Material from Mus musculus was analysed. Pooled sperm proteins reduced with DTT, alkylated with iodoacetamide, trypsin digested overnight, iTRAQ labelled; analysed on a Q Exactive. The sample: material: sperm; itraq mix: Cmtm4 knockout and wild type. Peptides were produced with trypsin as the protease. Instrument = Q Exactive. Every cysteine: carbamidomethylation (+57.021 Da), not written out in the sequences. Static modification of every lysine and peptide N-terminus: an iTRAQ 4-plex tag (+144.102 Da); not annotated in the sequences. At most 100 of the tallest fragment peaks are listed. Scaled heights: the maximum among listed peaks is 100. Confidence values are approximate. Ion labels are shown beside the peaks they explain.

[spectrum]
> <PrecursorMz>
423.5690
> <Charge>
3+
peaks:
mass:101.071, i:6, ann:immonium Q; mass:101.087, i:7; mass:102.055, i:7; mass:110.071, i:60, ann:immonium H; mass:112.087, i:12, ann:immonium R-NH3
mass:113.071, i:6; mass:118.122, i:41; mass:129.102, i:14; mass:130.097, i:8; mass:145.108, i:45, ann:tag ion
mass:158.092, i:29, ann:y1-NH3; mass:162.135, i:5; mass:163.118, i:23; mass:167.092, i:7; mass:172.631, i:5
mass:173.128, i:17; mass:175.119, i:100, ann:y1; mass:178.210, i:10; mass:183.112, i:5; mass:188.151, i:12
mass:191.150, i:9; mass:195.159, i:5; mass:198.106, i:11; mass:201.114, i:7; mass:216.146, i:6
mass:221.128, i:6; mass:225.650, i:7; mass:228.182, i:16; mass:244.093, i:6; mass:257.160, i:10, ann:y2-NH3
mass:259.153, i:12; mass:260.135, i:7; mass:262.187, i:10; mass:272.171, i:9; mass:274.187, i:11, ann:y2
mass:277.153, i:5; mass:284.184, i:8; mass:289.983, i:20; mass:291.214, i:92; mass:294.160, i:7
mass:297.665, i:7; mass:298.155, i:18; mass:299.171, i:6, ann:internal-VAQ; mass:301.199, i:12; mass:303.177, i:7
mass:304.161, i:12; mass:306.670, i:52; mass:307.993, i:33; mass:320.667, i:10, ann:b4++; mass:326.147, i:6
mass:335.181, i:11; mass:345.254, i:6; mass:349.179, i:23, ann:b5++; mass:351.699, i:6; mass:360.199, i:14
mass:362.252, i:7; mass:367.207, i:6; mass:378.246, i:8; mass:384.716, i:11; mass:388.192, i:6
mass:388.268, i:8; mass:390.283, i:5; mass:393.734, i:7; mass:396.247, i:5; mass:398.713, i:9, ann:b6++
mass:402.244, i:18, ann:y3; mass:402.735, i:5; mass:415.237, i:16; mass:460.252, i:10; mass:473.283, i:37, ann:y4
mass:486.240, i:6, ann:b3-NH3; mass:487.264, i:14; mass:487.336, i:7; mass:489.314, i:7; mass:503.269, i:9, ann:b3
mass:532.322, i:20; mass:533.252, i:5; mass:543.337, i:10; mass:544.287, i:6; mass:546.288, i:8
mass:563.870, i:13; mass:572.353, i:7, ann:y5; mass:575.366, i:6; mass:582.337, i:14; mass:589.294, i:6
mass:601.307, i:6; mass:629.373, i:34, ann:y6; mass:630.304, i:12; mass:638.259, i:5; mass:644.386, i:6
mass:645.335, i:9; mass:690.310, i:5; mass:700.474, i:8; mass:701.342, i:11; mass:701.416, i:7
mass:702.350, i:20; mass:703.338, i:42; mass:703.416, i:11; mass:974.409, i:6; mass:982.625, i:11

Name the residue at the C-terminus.
R, arginine.

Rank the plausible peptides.
RDSHGVAQVR (prob. 0.99)

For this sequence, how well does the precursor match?
The m/z calculates to 423.5695, so the error is -1.2 ppm.

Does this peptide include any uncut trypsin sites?
1 in total, after R1.

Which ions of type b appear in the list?
b3, b4, b5 and b6.